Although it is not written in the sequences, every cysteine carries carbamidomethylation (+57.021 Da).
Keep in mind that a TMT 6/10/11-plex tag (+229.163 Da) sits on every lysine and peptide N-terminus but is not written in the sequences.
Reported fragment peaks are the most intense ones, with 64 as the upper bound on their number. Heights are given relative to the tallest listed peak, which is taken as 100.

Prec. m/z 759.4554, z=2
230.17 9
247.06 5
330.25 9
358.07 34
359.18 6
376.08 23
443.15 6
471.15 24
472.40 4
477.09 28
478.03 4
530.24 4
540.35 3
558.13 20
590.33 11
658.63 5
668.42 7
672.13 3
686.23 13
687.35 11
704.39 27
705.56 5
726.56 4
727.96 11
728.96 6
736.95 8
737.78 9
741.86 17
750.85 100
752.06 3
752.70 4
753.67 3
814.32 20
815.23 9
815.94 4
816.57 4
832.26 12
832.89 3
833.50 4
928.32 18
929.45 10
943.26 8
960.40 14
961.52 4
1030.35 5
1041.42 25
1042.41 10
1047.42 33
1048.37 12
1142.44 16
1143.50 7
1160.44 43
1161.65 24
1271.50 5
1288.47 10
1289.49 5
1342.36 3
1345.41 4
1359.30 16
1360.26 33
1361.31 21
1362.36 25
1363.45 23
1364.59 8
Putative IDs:
- QLSQQNLTK [99%]
Molecular formula: C60[13C]8H118N16[15N]2O20; Mass error: -1.1 ppm; Matched intensity: 50%; Bond coverage: 8 of 8; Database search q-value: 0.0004; Protein match: Adenomatous polyposis coli protein (Apc, Q61315); Protein positions: 2372-2380; Species: Mus musculus; Order not shown by the fragments: none
Annotated peaks: 376.08 [y1], 477.09 [y2], 590.33 [y3], 704.39 [y4], 832.26 [y5], 960.40 [y6], 1047.42 [y7], 1160.44 [y8], 358.07 [b1], 471.15 [b2], 558.13 [b3], 686.23 [b4], 814.32 [b5], 928.32 [b6], 1041.42 [b7], 1142.44 [b8], 1030.35 [y7-17], 443.15 [a2], 530.24 [a3], 478.03 [y2 isotope], 705.56 [y4 isotope], 815.23 [b5 isotope], 929.45 [b6 isotope], 961.52 [y6 isotope], 1042.41 [b7 isotope], 1048.37 [y7 isotope]

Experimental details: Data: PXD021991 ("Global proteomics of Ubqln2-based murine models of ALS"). Species in the dataset: Homo sapiens and Mus musculus. Recorded for this sample: material: hippocampus; tmt channels: Ubqln2 knockout and wild type littermates mixed; method: TMT10-plex SPS-MS3, Orbitrap Fusion; fraction: 10. The enzyme used for digestion was trypsin. Fragmentation method: CID. MS2 resolution: low (0.5 m/z tolerance).